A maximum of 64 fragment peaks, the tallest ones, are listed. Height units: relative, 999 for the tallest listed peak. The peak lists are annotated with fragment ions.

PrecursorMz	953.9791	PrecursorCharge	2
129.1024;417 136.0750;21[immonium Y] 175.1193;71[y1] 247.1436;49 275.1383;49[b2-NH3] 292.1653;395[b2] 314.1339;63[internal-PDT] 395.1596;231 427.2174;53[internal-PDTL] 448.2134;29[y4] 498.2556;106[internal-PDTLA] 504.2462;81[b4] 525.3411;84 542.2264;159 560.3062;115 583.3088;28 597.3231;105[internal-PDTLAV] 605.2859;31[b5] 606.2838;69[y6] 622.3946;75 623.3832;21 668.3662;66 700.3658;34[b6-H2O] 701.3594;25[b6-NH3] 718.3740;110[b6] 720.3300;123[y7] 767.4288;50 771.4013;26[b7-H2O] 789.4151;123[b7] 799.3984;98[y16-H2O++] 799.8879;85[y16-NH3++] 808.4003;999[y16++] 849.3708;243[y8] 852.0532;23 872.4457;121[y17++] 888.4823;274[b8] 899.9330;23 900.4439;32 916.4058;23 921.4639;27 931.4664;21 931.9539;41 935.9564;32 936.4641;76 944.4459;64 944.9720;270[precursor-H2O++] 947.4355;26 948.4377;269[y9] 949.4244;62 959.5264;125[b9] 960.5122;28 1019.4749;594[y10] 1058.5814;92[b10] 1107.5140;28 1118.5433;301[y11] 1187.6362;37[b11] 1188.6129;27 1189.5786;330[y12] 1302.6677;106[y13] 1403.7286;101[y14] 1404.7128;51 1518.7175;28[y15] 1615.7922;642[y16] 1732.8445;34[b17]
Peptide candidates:
* YKPDTLAVAVENGTGTDR (99%)
Formula: C81H131N23O30 | Calculated mass: 1905.9432 Da | Precursor error: +0.2 ppm | Matched intensity: 77% | Precursor neutral mass: 1905.944 Da

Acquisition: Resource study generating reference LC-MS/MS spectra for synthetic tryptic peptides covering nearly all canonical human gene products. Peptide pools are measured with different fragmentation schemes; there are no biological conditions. Experimental condition: run type: standard. Fragmentation | HCD. Source: synthetic peptides.